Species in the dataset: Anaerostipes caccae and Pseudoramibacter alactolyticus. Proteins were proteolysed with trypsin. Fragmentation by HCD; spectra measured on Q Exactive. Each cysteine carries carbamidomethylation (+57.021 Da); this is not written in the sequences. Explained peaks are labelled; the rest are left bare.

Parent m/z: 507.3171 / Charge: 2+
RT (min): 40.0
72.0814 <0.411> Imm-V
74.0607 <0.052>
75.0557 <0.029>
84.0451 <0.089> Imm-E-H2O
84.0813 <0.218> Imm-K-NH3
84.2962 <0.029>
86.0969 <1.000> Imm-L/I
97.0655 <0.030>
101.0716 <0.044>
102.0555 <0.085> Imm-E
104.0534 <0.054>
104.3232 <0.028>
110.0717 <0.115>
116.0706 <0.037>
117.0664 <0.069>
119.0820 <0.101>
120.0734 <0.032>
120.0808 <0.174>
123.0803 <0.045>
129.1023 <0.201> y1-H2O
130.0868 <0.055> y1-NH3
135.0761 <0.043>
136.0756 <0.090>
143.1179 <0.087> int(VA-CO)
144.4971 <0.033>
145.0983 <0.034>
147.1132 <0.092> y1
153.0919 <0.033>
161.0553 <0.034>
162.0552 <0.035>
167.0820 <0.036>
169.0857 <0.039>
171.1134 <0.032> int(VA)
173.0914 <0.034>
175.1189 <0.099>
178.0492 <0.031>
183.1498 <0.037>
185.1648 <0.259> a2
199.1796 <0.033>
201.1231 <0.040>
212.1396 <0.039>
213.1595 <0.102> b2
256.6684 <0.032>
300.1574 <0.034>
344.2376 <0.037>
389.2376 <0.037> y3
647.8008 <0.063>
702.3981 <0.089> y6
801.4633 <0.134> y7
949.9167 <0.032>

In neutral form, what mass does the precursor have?
Applying (m/z − 1.00728) × 2 yields 1012.620 Da.

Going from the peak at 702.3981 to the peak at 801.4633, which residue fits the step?
The residue mass of valine (V) is 99.0684, which matches the gap of 99.0652.

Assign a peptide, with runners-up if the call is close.
IVVAELLEK
Conf.: highly likely, 90%
Also possible: none found

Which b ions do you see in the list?
b2.